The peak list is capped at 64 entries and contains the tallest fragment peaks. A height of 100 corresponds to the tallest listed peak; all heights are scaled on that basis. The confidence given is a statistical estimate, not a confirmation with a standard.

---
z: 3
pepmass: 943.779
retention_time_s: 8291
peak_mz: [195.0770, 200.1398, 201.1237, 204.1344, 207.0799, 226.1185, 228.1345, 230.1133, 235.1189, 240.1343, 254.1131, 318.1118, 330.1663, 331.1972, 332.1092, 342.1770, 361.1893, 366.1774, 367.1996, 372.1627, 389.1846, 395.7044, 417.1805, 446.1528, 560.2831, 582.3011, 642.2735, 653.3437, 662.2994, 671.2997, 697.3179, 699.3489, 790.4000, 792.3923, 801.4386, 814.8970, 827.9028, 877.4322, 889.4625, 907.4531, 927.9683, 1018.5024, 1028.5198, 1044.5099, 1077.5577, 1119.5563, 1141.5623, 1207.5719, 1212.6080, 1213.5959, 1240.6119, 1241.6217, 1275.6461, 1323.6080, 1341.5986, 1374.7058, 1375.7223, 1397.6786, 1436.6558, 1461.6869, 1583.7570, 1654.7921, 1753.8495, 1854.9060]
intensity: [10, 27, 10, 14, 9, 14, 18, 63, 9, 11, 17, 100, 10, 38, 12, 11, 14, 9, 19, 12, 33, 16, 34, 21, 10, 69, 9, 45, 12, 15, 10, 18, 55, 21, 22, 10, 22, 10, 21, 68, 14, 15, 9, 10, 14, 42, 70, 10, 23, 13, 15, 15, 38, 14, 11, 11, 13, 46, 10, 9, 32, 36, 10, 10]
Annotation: y2 = 204.1344, y3 = 367.1996, y6 = 697.3179, y8 = 907.4531, y9 = 1044.5099, y10 = 1141.5623, y11 = 1212.6080, y13 = 1397.6786, y13²⁺ = 699.3489, y14 = 1583.7570, y14²⁺ = 792.3923, y15 = 1654.7921, y15²⁺ = 827.9028, y16 = 1753.8495, y16²⁺ = 877.4322, y17 = 1854.9060, y17²⁺ = 927.9683, b2 = 318.1118, b3 = 417.1805, y12-NH3 = 1323.6080, b2-CH4SO = 254.1131, a3 = 389.1846, int(QV-CO) = 200.1398, int(TV) = 201.1237, int(QV) = 228.1345, int(PH) = 235.1189, int(DIT) = 330.1663, int(SED) = 332.1092, int(QVN) = 342.1770, int(NSED) = 446.1528, int(PHPLD) = 560.2831
Leading candidate: [Acetyl]-M[Oxidation]QVNSEDITVAWGQAPHPLDSQYGK
Match probability: 99%
Other possibilities: none
Mods: acetylation on the N-terminus and oxidation on M1; Elemental formula: C123H185N33O42S; Intensity explained: 53%; Backbone bonds with an ion: 14 of 24; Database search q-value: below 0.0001; Organism: Caenorhabditis elegans; Observed mass: 2828.315 Da
Probably mixed in: TQIDSTQHEVDSLVGVTEVHAPFYR, charge 3, m/z 943.47; its peaks: b2 = 230.1133, y4 = 582.3011, y5 = 653.3437, y6 = 790.4000, y7 = 889.4625, y9 = 1119.5563, y11 = 1275.6461, b12 = 1341.5986

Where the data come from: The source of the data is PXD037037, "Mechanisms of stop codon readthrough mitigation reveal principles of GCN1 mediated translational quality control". The study covers Caenorhabditis elegans and Homo sapiens. Digestion of the proteins employed trypsin. MS instrument: Q Exactive HF | fragmentation: HCD.